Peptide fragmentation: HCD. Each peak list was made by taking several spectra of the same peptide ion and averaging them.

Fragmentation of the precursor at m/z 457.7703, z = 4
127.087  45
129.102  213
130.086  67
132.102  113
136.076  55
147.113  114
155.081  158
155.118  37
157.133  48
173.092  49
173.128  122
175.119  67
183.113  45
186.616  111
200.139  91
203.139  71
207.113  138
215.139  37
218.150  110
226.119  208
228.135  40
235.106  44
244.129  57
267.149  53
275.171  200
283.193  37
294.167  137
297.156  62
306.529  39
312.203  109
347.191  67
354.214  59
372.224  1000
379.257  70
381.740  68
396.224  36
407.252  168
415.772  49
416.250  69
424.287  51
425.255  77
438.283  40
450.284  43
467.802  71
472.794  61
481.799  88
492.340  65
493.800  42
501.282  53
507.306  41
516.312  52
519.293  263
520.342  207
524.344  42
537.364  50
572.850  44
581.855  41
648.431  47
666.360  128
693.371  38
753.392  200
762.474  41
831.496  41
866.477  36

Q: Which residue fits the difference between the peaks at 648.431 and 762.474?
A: The step is 114.043; asparagine (N) has residue mass 114.043 and matches it.

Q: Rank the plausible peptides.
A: RHILKNISLSFFPGAK
Est. probability: 99%

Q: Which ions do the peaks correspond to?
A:
- 147.113: y1 +K
- 218.150: y2 +A
- 275.171: y3 +G
- 372.224: y4 +P
- 186.616: y4^2+
- 519.293: y5 +F
- 666.360: y6 +F
- 753.392: y7 +S
- 866.477: y8 +L
- 294.167: b2 +RH
- 407.252: b3 +I
- 648.431: b5 +LK
- 762.474: b6 +N
- 381.740: b6^2+
- 438.283: b7^2+ +I
- 481.799: b8^2+ +S
- 581.855: b10^2+ +LS
- 129.102: y1-H2O
- 130.086: y1-NH3
- 200.139: y2-H2O
- 354.214: y4-H2O
- 472.794: b8-H2O^2+
- 572.850: b10-H2O^2+
- 379.257: a3
- 127.087: PG-CO internal
- 155.081: PG internal
- 207.113: SF-CO internal
- 226.119: PGA internal
- 228.135: NI internal
- 235.106: SF internal

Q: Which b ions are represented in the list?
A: b2, b3, b5, b6, b7, b8 and b10.

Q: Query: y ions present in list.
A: y1, y2, y3, y4, y5, y6, y7 and y8.